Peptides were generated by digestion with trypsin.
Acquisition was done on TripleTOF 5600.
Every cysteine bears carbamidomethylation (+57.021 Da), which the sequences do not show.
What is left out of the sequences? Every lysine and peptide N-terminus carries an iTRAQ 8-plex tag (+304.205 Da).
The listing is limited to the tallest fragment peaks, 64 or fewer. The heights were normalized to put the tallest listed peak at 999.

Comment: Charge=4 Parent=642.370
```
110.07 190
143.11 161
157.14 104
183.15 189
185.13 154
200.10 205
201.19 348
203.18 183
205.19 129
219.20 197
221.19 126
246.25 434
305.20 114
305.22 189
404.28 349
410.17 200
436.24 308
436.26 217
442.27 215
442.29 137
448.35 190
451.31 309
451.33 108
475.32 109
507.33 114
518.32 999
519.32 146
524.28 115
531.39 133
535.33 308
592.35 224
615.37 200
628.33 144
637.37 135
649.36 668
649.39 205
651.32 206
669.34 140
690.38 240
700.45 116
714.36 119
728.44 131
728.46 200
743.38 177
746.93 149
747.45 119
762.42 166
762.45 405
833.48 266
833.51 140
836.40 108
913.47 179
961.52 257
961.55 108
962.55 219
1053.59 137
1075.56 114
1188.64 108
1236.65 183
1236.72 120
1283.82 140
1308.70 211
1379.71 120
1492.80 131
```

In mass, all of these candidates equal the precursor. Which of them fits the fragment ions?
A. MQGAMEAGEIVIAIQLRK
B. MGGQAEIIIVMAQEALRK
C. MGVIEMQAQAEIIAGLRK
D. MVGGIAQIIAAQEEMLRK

Answer D: MVGGIAQIIAAQEEMLRK.

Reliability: 0.99
Matched peaks: b1 436.26; y1 451.31; a2 507.33; b2 535.33; b3 592.35; b4 649.36; y9++ 690.38; y10++ 746.93; b5 762.45; b6 833.48; b7 961.55; y8 1308.70